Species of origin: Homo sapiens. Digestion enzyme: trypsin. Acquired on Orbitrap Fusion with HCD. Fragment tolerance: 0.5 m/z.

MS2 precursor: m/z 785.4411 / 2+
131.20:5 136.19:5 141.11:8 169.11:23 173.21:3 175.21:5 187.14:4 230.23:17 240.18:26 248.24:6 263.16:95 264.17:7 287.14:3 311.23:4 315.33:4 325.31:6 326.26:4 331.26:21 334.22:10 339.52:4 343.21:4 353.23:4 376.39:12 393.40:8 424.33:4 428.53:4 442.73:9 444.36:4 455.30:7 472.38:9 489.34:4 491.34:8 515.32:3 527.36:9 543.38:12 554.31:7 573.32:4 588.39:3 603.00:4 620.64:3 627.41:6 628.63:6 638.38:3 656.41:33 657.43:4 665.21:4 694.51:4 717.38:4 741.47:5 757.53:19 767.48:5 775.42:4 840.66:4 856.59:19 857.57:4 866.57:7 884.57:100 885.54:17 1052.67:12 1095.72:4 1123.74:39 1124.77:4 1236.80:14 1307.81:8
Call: (+229.16)-TPVEEVPAAIAPF
Assignment confidence: very strong
Elemental formula: C71[13C]4H117N14[15N]O21 | Calculated monoisotopic mass: 1568.8653 Da | Precursor error: +1.5 ppm | Intensity explained: 58% | From protein: Splicing factor 3B subunit 3 (SF3B3, Q15393) | Protein positions: 943-955 | Organism: Homo sapiens | Observed mass: 1568.868 Da | Specificity: one end was not made by the enzyme | Order not shown by the fragments: P2-V3, E5-V6, P7-A8, P12-F13
Fragment ions: 263.16: y_2, 331.26: b_1, 334.22: y_3, 527.36: b_3, 638.38: b_4-H2O, 656.41: b_4, 657.43: b_4 13C, 757.53: a_5, 856.59: a_6, 866.57: b_6-H2O, 884.57: b_6, 885.54: b_6 13C, 1052.67: b_8, 1095.72: a_9, 1123.74: b_9, 1236.80: b_10, 1307.81: b_11